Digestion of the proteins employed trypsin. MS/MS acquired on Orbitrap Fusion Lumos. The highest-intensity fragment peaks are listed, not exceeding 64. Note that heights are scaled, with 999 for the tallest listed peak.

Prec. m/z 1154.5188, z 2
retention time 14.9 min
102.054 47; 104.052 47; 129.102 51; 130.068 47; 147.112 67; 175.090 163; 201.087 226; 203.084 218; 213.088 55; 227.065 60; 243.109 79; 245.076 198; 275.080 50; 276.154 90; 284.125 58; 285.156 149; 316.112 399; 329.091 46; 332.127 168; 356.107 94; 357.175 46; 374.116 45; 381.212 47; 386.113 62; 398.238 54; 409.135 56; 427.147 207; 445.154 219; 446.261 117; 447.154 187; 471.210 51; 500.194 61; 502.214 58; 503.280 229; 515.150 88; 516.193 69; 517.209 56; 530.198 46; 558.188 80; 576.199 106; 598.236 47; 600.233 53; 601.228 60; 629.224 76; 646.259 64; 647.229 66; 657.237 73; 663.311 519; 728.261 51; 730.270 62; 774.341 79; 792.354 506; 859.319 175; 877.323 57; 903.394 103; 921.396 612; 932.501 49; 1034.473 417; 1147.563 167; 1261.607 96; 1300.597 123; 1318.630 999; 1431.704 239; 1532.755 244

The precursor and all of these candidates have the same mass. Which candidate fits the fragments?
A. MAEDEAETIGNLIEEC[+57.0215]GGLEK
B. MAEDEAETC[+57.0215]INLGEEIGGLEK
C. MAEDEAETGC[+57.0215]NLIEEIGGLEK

MAEDEAETIGNLIEEC[+57.0215]GGLEK (A). The b and y ions that match come to 19 for A, 12 for B and 12 for C.

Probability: 0.99
Assignments:
147.11  y1
276.15  y2
446.26  y4
503.28  y5
663.31  y6
792.35  y7
921.40  y8
1034.47  y9
1147.56  y10
1261.61  y11
1318.63  y12
1431.70  y13
1532.76  y14
203.08  b2
332.13  b3
447.15  b4
576.20  b5
647.23  b6
877.32  b8
129.10  y1-H2O
774.34  y7-H2O
903.39  y8-H2O
558.19  b5-H2O
629.22  b6-H2O
859.32  b8-H2O
175.09  a2
201.09  int AE
227.07  int ED-H2O
245.08  int ED
275.08  int C[+57.0215]GG
285.16  int IGN
316.11  int AED
356.11  int EDE-H2O
357.18  int GGLE
374.12  int EDE
398.24  int IGNL
445.15  int AEDE
102.05  immonium E
104.05  immonium M